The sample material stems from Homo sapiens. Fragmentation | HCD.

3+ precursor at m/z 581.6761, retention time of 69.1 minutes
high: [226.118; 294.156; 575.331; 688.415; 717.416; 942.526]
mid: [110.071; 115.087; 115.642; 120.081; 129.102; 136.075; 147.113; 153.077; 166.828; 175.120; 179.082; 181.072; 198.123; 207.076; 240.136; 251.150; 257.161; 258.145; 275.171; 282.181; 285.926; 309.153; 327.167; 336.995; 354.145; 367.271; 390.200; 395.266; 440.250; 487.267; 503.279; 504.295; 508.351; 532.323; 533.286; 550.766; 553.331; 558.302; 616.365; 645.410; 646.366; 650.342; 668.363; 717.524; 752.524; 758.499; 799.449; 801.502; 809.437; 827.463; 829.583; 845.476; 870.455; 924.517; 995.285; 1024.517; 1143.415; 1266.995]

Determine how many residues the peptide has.
The peptide is 15 residues long.

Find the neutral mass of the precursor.
1742.006 Da, i.e. (m/z − 1.00728) × 3.

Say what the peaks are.
y1 at 147.113, y2 at 275.171, y3 at 390.200, y4 at 503.279, y5 at 616.365, y6 at 717.416, y7 at 845.476, y8 at 942.526, b1 at 181.072, b2 at 294.156, b4 at 504.295, b5 at 575.331, b6 at 688.415, b7 at 801.502, y1-H2O at 129.102, y2-H2O at 257.161, y2-NH3 at 258.145, y7-H2O at 827.463, y8-H2O at 924.517, a1 at 153.077, int. PQ-CO at 198.123, int. PQ at 226.118, int. PLA at 282.181, int. PQT at 327.167, int. LPLA at 395.266, int. LPQT at 440.250, int. PLALL at 508.351, int. PQTLL at 553.331, int. PQTLLD at 668.363, immonium H at 110.071

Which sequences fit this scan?
[Carbamyl]-HLPLALLPQTLLDQK - 99%

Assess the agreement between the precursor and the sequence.
m/z calculated: 581.6770. Resulting error: -1.5 ppm.

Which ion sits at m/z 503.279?
The annotation at m/z 503.279 is y4, which stands for the last 4 residues (LDQK), charge 1+.

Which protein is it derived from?
Sulfotransferase 1A1 (SULT1A1, P50225), residues 108 to 122 (other genes whose proteins hold it: 3).